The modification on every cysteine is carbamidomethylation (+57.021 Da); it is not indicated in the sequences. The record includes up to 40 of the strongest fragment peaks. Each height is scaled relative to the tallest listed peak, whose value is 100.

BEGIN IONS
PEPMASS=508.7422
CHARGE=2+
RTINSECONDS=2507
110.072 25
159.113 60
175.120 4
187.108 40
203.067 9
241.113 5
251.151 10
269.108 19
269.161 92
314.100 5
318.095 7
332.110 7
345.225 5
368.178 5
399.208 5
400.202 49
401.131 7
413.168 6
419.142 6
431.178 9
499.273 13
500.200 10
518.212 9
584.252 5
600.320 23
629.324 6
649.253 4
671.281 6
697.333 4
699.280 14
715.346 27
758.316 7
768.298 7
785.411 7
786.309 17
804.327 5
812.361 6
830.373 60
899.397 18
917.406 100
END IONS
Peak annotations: y2 +HL 269.161, y3 +M 400.202, y4 +V 499.273, y5 +T 600.320, y6 +D 715.346, y7 +D 830.373, y8 +S 917.406, b2 +VS 187.108, b5 +DDT 518.212, y2-H2O 251.151, y6-H2O 697.333, y7-H2O 812.361, y8-H2O 899.397, b5-H2O 500.200, a2 159.113, int(SD) 203.067, int(MH-CO) 241.113, int(MH) 269.108, int(DDT-H2O) 314.100, int(SDD) 318.095, int(DDT) 332.110, int(VMH) 368.178, int(SDDT) 419.142, int(DDTV) 431.178, immonium H 110.072
Interpretation: VSDDTVMHL
P(correct): 99%
Other possibilities: nothing close
Mods: none
Molecular formula: C42H69N11O16S
Calculated mass: 1015.4644 Da
Intensity explained: 85%
Source protein: ADP-ribosylhydrolase ARH1 (ADPRH, P54922)
Position in protein: 53-61
Taxon: Homo sapiens
Neutral mass: 1015.470 Da
Residues the ladder does not order: H8-L9

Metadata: Organism(s): Homo sapiens. Dissociation method: HCD.